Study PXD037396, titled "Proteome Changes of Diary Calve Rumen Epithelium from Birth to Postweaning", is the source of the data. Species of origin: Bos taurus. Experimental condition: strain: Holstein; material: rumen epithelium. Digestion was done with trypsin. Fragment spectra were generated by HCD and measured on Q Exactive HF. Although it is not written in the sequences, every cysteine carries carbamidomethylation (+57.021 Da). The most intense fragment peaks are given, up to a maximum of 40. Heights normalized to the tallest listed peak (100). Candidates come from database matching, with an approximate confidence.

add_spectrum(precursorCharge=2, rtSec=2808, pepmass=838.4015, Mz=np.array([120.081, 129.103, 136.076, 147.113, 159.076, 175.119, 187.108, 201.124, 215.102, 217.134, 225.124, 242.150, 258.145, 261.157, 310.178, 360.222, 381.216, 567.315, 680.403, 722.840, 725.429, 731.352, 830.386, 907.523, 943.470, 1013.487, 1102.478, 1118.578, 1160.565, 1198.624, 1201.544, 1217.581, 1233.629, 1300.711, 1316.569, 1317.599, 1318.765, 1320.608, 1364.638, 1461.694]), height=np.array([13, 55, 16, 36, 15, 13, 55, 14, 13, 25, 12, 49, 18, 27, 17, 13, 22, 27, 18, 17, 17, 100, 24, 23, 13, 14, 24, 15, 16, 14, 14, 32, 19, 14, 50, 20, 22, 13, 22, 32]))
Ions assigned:
| m/z | ion |
|---|---|
| 731.352 | y(13) 2+ |
| 187.108 | a(2) |
| 129.103 | y(1)-H2O |
| 1316.569 | b(12) |
| 147.113 | y(1) |
| 1461.694 | y(13) |
| 1217.581 | y(11) |
| 261.157 | y(2) |
| 1364.638 | y(12) |
| 722.840 | y(13)-NH3 2+ |
| 1160.565 | y(10) |
| 1013.487 | y(9) |
| 201.124 | TV internal |
| 120.081 | Imm-F |
| 215.102 | b(2) |
| 360.222 | y(3) |
Assignment: DVPFGFQTVTSDVNK with a sodium ion in place of a proton (+21.982 Da) (unlocalised) [good]
Species: Bos taurus